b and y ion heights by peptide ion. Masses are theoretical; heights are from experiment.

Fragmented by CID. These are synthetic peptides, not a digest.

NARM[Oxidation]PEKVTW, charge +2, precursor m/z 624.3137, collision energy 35
  186.0873,1 b2
  205.0972,15 y1
  306.1448,63 y2
  342.1884,11 b3
  358.1632,2 b6^2
  380.2054,1 y6^2
  405.2133,6 y3
  422.2107,15 b7^2
  453.7231,1 y7^2
  471.7449,92 b8^2
  489.2238,22 b4
  522.2687,100 b9^2
  531.7737,22 y8^2
  533.3082,15 y4
  567.2922,5 y9^2
  586.2766,2 b5
  662.3508,1 y5
  715.3192,36 b6
  759.4036,8 y6
  843.4141,40 b7
  906.4390,4 y7
  942.4825,65 b8
  1043.5303,3 b9
  1062.5400,2 y8
  1133.5771,1 y9

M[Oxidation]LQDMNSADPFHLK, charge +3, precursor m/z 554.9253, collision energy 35
  199.1315,1 y3^2
  260.1969,3 y2
  261.1267,13 b2
  321.1921,48 y5^2
  378.7056,14 y6^2
  389.1853,7 b3
  397.2558,6 y3
  414.2242,8 y7^2
  457.7402,10 y8^2
  504.2122,10 b4
  514.7616,10 y9^2
  544.3242,5 y4
  580.2819,11 y10^2
  635.2527,10 b5
  637.7953,34 y11^2
  641.3770,51 y5
  701.8246,100 y12^2
  749.2957,14 b6
  756.4039,47 y6
  758.3666,21 y13^2
  827.4410,11 y7
  836.3277,9 b7
  907.3648,2 b8
  914.4730,8 y8
  1022.3918,11 b9
  1028.5160,2 y9
  1159.5564,1 y10
  1274.5834,1 y11

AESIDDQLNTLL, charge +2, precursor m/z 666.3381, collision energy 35
  201.0870,4 b2
  245.1860,27 y2
  288.1190,3 b3
  346.2336,10 y3
  401.2031,6 b4
  460.2766,22 y4
  516.2300,12 b5
  573.3607,40 y5
  631.2570,24 b6
  701.4192,14 y6
  759.3156,21 b7
  816.4462,9 y7
  872.3996,25 b8
  931.4731,10 y8
  986.4425,23 b9
  1044.5571,5 y9
  1087.4902,100 b10
  1131.5892,2 y10
  1200.5742,21 b11

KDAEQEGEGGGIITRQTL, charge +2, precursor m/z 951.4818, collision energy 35
  315.1663,2 b3
  361.2082,1 y3
  444.2089,8 b4
  501.2122,2 b10^2
  508.2984,1 y10^2
  517.3093,14 y4
  572.2675,5 b5
  586.2650,1 b12^2
  601.3304,3 y12^2
  618.3569,45 y5
  642.8069,1 b13^2
  693.3308,1 b14^2
  701.3101,19 b6
  729.8810,2 y14^2
  731.4410,43 y6
  758.3315,6 b7
  771.3813,16 b15^2
  794.4023,1 y15^2
  829.9208,6 y16^2
  835.4106,20 b16^2
  844.5251,11 y7
  885.9345,47 b17^2
  887.3741,40 b8
  887.4343,40 y17^2
  901.5466,17 y8
  944.3956,1 b9
  958.5680,16 y9
  1001.4171,5 b10
  1015.5895,100 y10
  1058.4385,4 b11
  1144.6321,18 y11
  1171.5226,23 b12
  1201.6536,100 y12
  1284.6067,28 b13
  1330.6962,38 y13
  1385.6543,8 b14
  1458.7546,25 y14
  1541.7554,5 b15
  1587.7972,8 y15
  1658.8344,18 y16
  1669.8140,1 b16
  1773.8613,12 y17

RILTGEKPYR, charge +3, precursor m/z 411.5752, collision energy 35
  175.1190,7 y1
  192.1419,1 b3^2
  218.1212,9 y3^2
  270.1924,2 b2
  271.1765,1 b5^2
  282.1686,7 y4^2
  335.6978,1 b6^2
  338.1823,7 y2
  346.6899,1 y5^2
  375.2007,4 y6^2
  383.2765,9 b3
  399.7452,9 b7^2
  425.7245,2 y7^2
  435.2350,100 y3
  448.2716,1 b8^2
  482.2665,3 y8^2
  484.3242,9 b4
  529.8033,3 b9^2
  538.8086,4 y9^2
  541.3456,12 b5
  563.3300,8 y4
  670.3882,47 b6
  692.3726,1 y5
  749.3940,2 y6
  798.4832,4 b7
  850.4418,1 y7
  895.5359,1 b8
  963.5258,1 y8
  1058.5994,1 b9
  1076.6099,1 y9

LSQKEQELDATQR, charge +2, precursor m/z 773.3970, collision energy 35
  303.1775,5 y2
  329.1819,2 b3
  352.1903,1 y6^2
  404.2252,18 y3
  422.2140,1 b7^2
  457.2769,14 b4
  475.2623,99 y4
  478.7560,1 b8^2
  480.7409,1 y8^2
  536.2695,1 b9^2
  545.2622,1 y9^2
  586.3195,28 b5
  590.2892,48 y5
  609.3097,49 y10^2
  673.3389,30 y11^2
  686.3412,4 b12^2
  703.3734,50 y6
  714.3781,15 b6
  716.8550,48 y12^2
  832.4159,44 y7
  843.4207,22 b7
  956.5048,17 b8
  960.4745,70 y8
  1071.5317,79 b9
  1089.5171,100 y9
  1142.5688,11 b10
  1217.6121,19 y10
  1243.6165,7 b11
  1345.6707,1 y11
  1371.6750,7 b12
  1432.7026,1 y12

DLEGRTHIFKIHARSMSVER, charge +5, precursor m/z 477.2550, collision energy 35
  175.1190,9 y1
  202.1186,10 y3^2
  229.1183,24 b2
  270.4682,1 b7^3
  286.1454,2 b5^2
  304.1616,2 y2
  308.1629,1 b8^3
  312.4958,3 y8^3
  357.1857,4 b9^3
  358.1609,17 b3
  358.1821,17 y9^3
  403.2299,4 y3
  405.1987,8 b7^2
  415.1823,9 b4
  438.5751,12 y11^3
  461.7407,74 b8^2
  483.2650,2 b12^3
  487.5979,17 y12^3
  490.2620,4 y4
  525.2925,29 y13^3
  535.2749,100 b9^2
  536.7695,28 y9^2
  570.9789,14 y14^3
  571.2834,14 b5
  587.9884,9 b15^3
  593.3115,31 y10^2
  599.3224,10 b10^2
  604.6614,6 y15^3
  621.3025,8 y5
  655.8644,3 b11^2
  657.3589,18 y11^2
  660.6793,8 b17^3
  672.3311,2 b6
  708.3345,2 y6
  718.7165,1 y18^3
  724.3939,1 b12^2
  730.8932,21 y12^2
  736.7162,1 b19^3
  756.4112,1 y19^3
  787.4352,1 y13^2
  809.3900,2 b7
  837.9630,1 b14^2
  855.9647,1 y14^2
  864.4356,1 y7
  881.4790,1 b15^2
  906.4885,1 y15^2
  922.4741,1 b8
  984.5391,1 y16^2
  1069.5425,1 b9

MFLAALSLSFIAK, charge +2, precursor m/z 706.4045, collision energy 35
  218.1499,5 y2
  279.1162,10 b2
  331.2340,7 y3
  383.2289,1 y7^2
  392.2002,18 b3
  463.2374,10 b4
  475.2895,1 y9^2
  478.3024,86 y4
  534.2745,21 b5
  565.3344,53 y5
  567.3501,8 y11^2
  640.8843,5 y12^2
  647.3585,60 b6
  678.4185,73 y6
  734.3906,32 b7
  765.4505,100 y7
  847.4746,25 b8
  878.5346,50 y8
  934.5067,70 b9
  949.5717,41 y9
  1020.6088,33 y10
  1081.5751,9 b10
  1133.6929,21 y11
  1194.6592,16 b11
  1265.6963,10 b12
  1280.7612,1 y12

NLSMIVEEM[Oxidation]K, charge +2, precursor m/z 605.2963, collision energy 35
  228.1343,26 b2
  294.1482,4 y2
  315.1663,7 b3
  326.1545,1 y5^2
  423.1908,12 y3
  446.2068,6 b4
  448.2168,3 y7^2
  491.7328,10 y8^2
  552.2334,39 y4
  559.2908,28 b5
  651.3018,45 y5
  658.3593,16 b6
  764.3859,37 y6
  787.4019,11 b7
  895.4263,33 y7
  916.4445,3 b8
  982.4584,100 y8
  1063.4799,7 b9
  1095.5425,1 y9